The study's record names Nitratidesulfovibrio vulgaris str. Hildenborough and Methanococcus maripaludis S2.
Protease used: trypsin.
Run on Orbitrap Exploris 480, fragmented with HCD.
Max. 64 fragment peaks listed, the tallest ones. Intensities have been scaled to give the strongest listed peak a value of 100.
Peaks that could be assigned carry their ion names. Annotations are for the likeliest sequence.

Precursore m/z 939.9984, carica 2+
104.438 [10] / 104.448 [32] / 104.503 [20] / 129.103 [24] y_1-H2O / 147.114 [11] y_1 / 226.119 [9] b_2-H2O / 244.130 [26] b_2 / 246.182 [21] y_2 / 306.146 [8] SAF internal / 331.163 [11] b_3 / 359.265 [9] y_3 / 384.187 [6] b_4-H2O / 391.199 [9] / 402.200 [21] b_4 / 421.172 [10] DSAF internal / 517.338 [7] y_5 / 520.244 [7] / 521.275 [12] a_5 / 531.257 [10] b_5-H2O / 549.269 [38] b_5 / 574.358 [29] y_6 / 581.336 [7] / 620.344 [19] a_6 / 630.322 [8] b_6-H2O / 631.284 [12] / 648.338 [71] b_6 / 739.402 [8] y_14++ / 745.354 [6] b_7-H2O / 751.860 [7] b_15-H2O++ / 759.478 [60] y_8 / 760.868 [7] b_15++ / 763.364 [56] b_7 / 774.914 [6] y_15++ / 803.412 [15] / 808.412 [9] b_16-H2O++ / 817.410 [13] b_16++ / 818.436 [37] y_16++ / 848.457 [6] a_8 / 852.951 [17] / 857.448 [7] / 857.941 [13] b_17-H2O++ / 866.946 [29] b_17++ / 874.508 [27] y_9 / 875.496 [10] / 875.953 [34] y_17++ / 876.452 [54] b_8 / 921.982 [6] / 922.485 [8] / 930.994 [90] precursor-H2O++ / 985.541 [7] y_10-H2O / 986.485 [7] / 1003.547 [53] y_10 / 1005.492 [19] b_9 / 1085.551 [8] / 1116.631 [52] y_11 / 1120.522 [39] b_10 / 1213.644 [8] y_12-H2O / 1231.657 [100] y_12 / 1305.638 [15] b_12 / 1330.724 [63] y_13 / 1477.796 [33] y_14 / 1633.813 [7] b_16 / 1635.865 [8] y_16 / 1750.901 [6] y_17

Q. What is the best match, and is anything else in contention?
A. KDSAFVDIEDGKGGTIVK
Match confidence: high, 99%
Could also be: none close